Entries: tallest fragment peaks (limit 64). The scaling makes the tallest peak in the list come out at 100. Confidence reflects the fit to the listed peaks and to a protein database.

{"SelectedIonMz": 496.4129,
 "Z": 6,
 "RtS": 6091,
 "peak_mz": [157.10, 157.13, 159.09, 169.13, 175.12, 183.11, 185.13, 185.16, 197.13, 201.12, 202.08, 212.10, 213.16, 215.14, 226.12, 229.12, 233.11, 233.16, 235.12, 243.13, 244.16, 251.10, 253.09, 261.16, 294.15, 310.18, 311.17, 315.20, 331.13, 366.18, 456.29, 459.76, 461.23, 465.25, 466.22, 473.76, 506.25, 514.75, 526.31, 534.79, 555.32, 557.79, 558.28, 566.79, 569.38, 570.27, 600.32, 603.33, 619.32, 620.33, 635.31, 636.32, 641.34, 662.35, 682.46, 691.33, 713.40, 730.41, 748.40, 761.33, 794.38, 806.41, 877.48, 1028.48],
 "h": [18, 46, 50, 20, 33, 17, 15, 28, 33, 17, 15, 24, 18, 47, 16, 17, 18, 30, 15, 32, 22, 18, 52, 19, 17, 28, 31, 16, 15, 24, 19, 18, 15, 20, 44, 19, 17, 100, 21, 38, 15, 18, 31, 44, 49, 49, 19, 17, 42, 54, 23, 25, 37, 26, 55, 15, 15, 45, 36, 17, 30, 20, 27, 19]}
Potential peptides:
#1 DHLKPQNLEGISNEQIEPHFEAHYK (0.90)
Mass error: -2.7 ppm
Intensity explained: 28%
Backbone bonds with an ion: 8 of 24
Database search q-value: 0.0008
Protein match: Superoxide dismutase [Fe] (sodB, O67470)
Residues whose order the peaks leave open: D1-H2, K4-L8, E9-G10, I11-E17, F20-H23, Y24-K25
Matched peaks:
| m/z | ion |
|---|---|
| 253.09 | b2+ |
| 310.18 | y2+ |
| 331.13 | internal-SNE |
| 366.18 | b3+ |
| 465.25 | b8-NH3++ |
| 466.22 | y7++ |
| 473.76 | b8++ |
| 514.75 | y8++ |
| 557.79 | b10-H2O++ |
| 558.28 | b10-NH3++ |
| 566.79 | b10++ |
| 570.27 | y9-H2O++ |
| 691.33 | y11-NH3++ |
| 794.38 | y6+ |
| 1028.48 | y8+ |

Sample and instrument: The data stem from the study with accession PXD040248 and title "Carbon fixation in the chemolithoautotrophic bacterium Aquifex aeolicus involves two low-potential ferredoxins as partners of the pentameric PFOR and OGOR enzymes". Biological source: Aquifex aeolicus. Recorded for this sample: strain: VF5; material: cells; medium: SME mineral medium with thiosulfate under H2/CO2; time: late exponential phase; extract: total protein extract (5% SDS), S-Trap digestion. Enzymatic digestion was performed using trypsin. Instrument: Q Exactive, HCD.